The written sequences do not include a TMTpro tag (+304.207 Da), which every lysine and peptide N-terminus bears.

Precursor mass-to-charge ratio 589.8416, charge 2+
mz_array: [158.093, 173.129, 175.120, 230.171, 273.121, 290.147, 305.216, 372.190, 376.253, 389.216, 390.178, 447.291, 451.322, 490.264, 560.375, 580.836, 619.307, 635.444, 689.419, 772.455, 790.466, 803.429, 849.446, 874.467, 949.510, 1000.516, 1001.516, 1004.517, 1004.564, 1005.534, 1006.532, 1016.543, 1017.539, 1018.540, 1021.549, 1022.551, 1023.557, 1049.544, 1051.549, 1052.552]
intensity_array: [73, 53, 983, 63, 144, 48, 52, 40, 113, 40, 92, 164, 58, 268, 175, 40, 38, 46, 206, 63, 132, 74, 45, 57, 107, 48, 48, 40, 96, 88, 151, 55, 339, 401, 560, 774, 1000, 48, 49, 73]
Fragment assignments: 158.093 y1-17 | 175.120 y1 | 273.121 y2-17 | 290.147 y2 | 305.216 tag ion | 372.190 y3-17 | 376.253 b1 | 389.216 y3 | 447.291 b2 | 490.264 y4 | 560.375 b3 | 580.836 precursor-18^2 | 619.307 y5 | 689.419 b4 | 772.455 b5-18 | 790.466 b5 | 803.429 y7 | 1004.564 b7
Call: AALETVDR
Conf.: firm, 99%
Other candidates: nothing close
Molecular formula: C44[13C]7H88N12[15N]2O17 | Precursor error: +5.0 ppm | Intensity explained: 40% | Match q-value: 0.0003 | Source protein: Serine/threonine-protein kinase mTOR (Mtor, Q9JLN9) | Protein positions: 1134-1141

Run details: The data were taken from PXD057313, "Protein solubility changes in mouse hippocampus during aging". The specimen is from Mus musculus. Sample details: run type: fraction series; material: hippocampus; fraction: 27. For digestion, trypsin was used. MS2 spectra: HCD, acquired on Orbitrap Exploris 480.